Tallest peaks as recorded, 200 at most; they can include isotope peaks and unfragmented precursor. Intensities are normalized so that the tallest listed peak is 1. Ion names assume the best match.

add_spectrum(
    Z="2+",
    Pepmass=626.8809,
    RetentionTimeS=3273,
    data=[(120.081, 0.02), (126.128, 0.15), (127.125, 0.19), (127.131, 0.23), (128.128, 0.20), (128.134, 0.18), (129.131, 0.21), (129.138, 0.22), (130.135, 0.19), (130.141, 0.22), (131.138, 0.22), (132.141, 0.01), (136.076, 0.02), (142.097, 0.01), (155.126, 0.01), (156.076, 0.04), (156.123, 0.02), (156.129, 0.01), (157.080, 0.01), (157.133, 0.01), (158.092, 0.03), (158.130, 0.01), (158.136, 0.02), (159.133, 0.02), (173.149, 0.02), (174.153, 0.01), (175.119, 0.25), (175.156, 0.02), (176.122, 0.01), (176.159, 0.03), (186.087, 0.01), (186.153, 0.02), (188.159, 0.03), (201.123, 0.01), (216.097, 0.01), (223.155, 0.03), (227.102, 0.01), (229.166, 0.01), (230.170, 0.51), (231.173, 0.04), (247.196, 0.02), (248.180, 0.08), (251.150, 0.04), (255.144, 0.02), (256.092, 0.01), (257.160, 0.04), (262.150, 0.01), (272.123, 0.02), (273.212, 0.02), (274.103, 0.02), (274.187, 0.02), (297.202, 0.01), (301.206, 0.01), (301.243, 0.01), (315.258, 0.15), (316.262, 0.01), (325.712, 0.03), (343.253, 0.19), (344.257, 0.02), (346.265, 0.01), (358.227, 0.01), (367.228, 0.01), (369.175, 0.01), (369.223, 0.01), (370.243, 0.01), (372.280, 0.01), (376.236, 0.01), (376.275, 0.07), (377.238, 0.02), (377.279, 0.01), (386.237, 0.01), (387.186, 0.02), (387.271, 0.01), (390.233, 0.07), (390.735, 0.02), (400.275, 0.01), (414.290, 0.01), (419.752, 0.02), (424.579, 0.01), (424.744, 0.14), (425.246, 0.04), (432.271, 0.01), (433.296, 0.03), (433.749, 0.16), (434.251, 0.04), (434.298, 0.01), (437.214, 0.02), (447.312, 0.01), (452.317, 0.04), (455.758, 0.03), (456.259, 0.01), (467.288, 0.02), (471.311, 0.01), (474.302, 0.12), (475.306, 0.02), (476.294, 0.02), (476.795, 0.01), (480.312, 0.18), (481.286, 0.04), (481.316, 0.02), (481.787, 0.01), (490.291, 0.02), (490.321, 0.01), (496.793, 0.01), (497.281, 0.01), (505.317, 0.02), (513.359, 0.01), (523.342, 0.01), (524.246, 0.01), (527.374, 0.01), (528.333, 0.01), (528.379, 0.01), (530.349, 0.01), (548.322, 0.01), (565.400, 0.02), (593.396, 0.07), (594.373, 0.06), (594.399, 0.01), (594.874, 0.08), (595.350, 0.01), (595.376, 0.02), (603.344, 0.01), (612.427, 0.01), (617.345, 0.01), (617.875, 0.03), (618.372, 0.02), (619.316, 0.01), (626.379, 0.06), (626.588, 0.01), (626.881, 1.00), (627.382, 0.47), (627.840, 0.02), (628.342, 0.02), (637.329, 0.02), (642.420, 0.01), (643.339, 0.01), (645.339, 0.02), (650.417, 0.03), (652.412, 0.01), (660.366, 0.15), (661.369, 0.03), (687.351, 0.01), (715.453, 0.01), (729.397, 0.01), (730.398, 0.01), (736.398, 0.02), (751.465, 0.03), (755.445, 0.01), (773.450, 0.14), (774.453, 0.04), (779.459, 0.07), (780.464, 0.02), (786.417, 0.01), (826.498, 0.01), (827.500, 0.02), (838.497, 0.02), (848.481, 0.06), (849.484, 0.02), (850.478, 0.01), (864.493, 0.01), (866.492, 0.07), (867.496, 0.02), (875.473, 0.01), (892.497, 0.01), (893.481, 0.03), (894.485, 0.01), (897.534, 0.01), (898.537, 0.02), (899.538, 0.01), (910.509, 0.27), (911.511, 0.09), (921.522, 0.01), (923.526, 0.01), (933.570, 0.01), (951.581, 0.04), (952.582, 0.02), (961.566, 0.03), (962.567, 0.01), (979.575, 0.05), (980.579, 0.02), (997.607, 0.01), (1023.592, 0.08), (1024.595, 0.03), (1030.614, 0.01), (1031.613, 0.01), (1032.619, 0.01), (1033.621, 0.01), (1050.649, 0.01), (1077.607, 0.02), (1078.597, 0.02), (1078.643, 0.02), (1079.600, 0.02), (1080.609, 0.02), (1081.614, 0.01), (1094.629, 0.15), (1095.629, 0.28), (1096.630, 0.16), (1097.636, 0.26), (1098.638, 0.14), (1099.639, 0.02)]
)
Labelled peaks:
* 175.119 = y1
* 274.187 = y2
* 387.271 = y3
* 474.302 = y4
* 603.344 = y5
* 660.366 = y6
* 773.450 = y7
* 910.509 = y8
* 455.758 = y8^2
* 343.253 = b1
* 480.312 = b2
* 593.396 = b3
* 650.417 = b4
* 325.712 = b4^2
* 779.459 = b5
* 390.233 = b5^2
* 866.492 = b6
* 433.749 = b6^2
* 979.575 = b7
* 490.291 = b7^2
* 1078.643 = b8
* 158.092 = y1-NH3
* 257.160 = y2-NH3
* 370.243 = y3-NH3
* 643.339 = y6-NH3
* 755.445 = y7-H2O
* 892.497 = y8-H2O
* 893.481 = y8-NH3
* 848.481 = b6-H2O
* 424.744 = b6-H2O^2
* 961.566 = b7-H2O
* 481.286 = b7-H2O^2
* 315.258 = a1
* 452.317 = a2
* 565.400 = a3
* 751.465 = a5
* 838.497 = a6
* 951.581 = a7
* 1050.649 = a8
* 617.875 = p-H2O^2
* 626.881 = p^2
* 201.123 = SL internal
* 223.155 = HL-CO internal
* 251.150 = HL internal
* 256.092 = GES-H2O internal
* 274.103 = GES internal
* 387.186 = LGES internal
* 437.214 = HLGE internal
* 230.170 = whole tag
* 126.128 = reporter
* 127.125 = reporter
* 127.131 = reporter
* 128.128 = reporter
* 128.134 = reporter
* 129.131 = reporter
* 129.138 = reporter
* 130.135 = reporter
* 130.141 = reporter
* 131.138 = reporter
* 132.141 = reporter isotope
* 176.122 = y1 isotope
* 231.173 = whole tag isotope
* 316.262 = a1 isotope
* 344.257 = b1 isotope
* 390.735 = b5^2 isotope
* 425.246 = b6-H2O^2 isotope
* 434.251 = b6^2 isotope
* 456.259 = y8^2 isotope
* 475.306 = y4 isotope
* 481.316 = b2 isotope
* 481.787 = b7-H2O^2 isotope
* 594.399 = b3 isotope
* 618.372 = p-H2O^2 isotope
* 627.382 = p^2 isotope
* 661.369 = y6 isotope
* 774.453 = y7 isotope
* 780.464 = b5 isotope
* 849.484 = b6-H2O isotope
* 867.496 = b6 isotope
* 894.485 = y8-NH3 isotope
* 911.511 = y8 isotope
* 952.582 = a7 isotope
* 962.567 = b7-H2O isotope
* 980.579 = b7 isotope
Best hit: [TMT6plex]-LHLGESLVR
Match confidence: secure, 99%
Alternative assignments: -
Formula: C53[13C]4H98N15[15N]O15 | Calculated mass: 1251.7502 Da | Precursor error: -2.4 ppm | Bond coverage: 8 of 8 | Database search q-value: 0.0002 | Protein match: LD05679p (Lipt1, Q8SX78) | Position in protein: 212-220 | Precursor neutral mass: 1251.747 Da | Order not fixed by the main ion series: none

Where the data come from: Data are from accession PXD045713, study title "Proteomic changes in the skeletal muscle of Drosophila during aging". Organism of origin: Drosophila melanogaster. Recorded for this sample: run type: fraction series; strain: w1118; material: thorax (skeletal muscle), male; mixed conditions: age 1 week and 8 weeks; fraction: 2. The peptides result from digestion with trypsin. The instrument in this experiment was Orbitrap Fusion; ions were fragmented by HCD.